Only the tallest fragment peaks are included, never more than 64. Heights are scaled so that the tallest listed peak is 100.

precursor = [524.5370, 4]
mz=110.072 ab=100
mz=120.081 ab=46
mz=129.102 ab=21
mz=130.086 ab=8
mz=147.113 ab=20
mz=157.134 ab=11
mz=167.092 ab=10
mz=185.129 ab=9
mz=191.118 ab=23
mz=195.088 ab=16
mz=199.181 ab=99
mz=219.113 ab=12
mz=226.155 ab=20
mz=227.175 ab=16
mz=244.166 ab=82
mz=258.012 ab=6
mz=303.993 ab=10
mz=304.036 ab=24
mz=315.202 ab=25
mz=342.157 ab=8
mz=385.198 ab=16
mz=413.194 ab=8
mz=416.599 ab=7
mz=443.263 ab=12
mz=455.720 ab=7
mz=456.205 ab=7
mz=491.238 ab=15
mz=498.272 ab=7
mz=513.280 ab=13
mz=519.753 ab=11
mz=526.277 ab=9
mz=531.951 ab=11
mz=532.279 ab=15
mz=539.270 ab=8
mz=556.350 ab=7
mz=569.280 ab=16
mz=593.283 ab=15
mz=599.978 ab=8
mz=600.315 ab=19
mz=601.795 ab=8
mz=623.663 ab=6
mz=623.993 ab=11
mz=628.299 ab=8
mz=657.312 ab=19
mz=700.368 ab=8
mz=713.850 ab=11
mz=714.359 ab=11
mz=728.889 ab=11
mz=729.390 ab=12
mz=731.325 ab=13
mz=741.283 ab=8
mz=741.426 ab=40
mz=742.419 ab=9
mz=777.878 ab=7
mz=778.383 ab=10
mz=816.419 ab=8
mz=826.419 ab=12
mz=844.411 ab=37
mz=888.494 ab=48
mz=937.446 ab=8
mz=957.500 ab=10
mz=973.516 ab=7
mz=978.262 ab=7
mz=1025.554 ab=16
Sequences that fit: {"IIAFGHGFNIHFGQIQAPK": "99%"}
Mods: none
Monoisotopic mass: 2094.1163 Da
Precursor mass error: +1.2 ppm
Cleavages seen: 13 of 18
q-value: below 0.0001
Organism: Helicobacter cinaedi
Residues the ladder does not order: F4-G5, G7-N9, G13-Q14
Matched peaks:
m/z 110.072: imm H
m/z 120.081: imm F
m/z 129.102: y1-18
m/z 130.086: y1-17
m/z 147.113: y1
m/z 157.134: int(IA-28)
m/z 167.092: int(GH-28)
m/z 185.129: int(IA)
m/z 191.118: int(AF-28)
m/z 195.088: int(GH)
m/z 199.181: a2
m/z 219.113: int(AF)
m/z 226.155: y2-18
m/z 227.175: b2
m/z 244.166: y2
m/z 315.202: y3
m/z 342.157: int(FGH)
m/z 413.194: int(AFGH)
m/z 443.263: y4
m/z 513.280: y9^2+
m/z 531.951: y14^3+
m/z 556.350: y5
m/z 599.978: y16^3+
m/z 623.663: y17^3+
m/z 623.993: y17^3+ 13C
m/z 728.889: y13^2+
m/z 729.390: y13^2+ 13C
m/z 741.426: y7
m/z 888.494: y8
m/z 957.500: b9
m/z 1025.554: y9

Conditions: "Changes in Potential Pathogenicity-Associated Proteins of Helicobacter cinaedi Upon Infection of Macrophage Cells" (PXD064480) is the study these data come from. The sample was obtained from Helicobacter cinaedi CCUG 18818 = ATCC BAA-847. Sample conditions: strain: ATCC BAA-847. The peptides come from proteins digested with trypsin. Instrument for these spectra: Q Exactive HF.